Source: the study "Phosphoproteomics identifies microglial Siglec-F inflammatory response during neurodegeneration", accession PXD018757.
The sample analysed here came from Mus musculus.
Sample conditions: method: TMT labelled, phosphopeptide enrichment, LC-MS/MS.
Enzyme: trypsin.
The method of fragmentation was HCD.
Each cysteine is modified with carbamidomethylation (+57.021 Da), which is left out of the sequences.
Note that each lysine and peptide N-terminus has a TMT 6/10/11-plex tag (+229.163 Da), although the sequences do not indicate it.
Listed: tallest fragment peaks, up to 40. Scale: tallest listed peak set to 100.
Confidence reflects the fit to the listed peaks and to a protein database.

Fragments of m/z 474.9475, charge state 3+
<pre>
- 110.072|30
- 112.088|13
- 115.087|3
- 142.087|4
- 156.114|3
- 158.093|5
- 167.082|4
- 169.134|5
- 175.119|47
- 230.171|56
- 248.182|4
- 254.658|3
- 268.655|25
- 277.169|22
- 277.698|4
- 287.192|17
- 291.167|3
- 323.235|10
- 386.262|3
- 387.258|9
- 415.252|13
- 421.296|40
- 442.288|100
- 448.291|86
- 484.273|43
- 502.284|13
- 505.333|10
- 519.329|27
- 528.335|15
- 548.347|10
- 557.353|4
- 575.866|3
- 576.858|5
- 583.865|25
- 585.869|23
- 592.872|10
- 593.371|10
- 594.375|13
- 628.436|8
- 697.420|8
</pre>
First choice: GQS[+79.9663]PVKIR
Estimated confidence: 99%
Molecular formula: C54[13C]8H110N15[15N]2O18P; Mass error: +3.2 ppm; Share of listed intensity explained: 53%; Backbone bonds with an ion: 5 of 7; Protein match: Zinc finger E-box-binding homeobox 1 (Zeb1, Q64318); Residues: 655-662; Neutral mass: 1421.821 Da; Residues the ladder does not order: P4-V5, K6-I7
Ions assigned:
175.119 y1
323.235 y3++
421.296 y5++
287.192 b1
415.252 b2
158.093 y1-NH3
628.436 y3-NH3
484.273 b3-H3PO4
519.329 b6-H3PO4++
387.258 a2
442.288 p-H3PO4+++
112.088 imm. R-NH3
230.171 tag ion